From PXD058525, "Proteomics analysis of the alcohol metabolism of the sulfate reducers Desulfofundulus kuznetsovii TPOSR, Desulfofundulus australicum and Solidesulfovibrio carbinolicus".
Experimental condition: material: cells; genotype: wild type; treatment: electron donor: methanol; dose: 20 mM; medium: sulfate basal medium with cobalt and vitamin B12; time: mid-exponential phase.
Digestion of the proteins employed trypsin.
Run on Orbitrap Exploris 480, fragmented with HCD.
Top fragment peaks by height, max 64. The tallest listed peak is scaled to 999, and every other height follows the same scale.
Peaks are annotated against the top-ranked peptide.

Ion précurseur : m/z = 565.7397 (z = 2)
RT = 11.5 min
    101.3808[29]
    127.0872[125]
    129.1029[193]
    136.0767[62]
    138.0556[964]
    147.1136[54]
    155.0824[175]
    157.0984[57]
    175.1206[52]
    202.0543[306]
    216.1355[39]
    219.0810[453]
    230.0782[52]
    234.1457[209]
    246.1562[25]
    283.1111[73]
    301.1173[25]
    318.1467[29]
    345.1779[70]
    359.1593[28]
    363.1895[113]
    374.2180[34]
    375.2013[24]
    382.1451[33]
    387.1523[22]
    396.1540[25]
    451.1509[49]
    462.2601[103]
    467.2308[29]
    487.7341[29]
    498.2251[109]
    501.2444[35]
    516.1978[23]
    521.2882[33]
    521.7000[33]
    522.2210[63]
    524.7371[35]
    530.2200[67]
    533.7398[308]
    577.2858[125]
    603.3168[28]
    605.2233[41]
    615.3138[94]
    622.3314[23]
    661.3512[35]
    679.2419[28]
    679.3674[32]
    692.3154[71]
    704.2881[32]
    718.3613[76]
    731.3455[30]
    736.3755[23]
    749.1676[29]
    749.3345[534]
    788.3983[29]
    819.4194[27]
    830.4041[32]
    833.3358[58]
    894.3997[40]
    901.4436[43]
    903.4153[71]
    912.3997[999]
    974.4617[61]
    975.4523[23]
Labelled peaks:
- y1 +K, 147.1136
- y2 +S, 234.1457
- y3 +E, 363.1895
- y4 +V, 462.2601
- y5 +D, 577.2858
- y6 +D, 692.3154
- y7 +G, 749.3345
- y8 +Y, 912.3997
- y9++ +M[+15.9949], 530.2200
- b2 +AM[+15.9949], 219.0810
- b3 +Y, 382.1451
- y1-H2O, 129.1029
- y2-H2O, 216.1355
- y3-H2O, 345.1779
- y9-CH4SO++, 498.2251
- b2-CH4SO, 155.0824
- b3-CH4SO, 318.1467
- b6-CH4SO, 605.2233
- b7-CH4SO, 704.2881
- b8-CH4SO, 833.3358
- parent-CH4SO++, 533.7398
- internal GDDV, 387.1523
- internal YGDD, 451.1509
- immonium Y, 136.0767
First choice: AM[+15.9949]YGDDVESK - high
Mods: oxidation on M2
Chemical formula: C46H71N11O20S
Share of listed intensity explained: 58%
Cleavages seen: 9 of 9
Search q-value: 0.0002
Measured neutral mass: 1129.465 Da